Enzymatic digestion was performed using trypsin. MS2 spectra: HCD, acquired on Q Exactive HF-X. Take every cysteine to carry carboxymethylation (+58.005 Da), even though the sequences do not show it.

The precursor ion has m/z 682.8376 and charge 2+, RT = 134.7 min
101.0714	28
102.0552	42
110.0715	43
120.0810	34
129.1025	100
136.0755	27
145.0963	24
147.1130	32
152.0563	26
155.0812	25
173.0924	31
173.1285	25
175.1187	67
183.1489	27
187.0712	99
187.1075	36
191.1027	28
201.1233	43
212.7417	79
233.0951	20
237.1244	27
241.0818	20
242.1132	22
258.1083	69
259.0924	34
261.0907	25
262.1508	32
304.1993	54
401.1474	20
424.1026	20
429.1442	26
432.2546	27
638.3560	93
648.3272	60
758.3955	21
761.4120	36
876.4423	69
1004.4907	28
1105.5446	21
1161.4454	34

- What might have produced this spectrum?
  ATSTQDLSEGISR 99%

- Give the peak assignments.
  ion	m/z
imm(Q)	101.0714
imm(E)	102.0552
a2	145.0963
b2-18	155.0812
b2	173.0924
y1	175.1187
b3-18	242.1132
y2	262.1508
y4	432.2546
y6	648.3272
y7	761.4120
y8	876.4423
y9	1004.4907
y10	1105.5446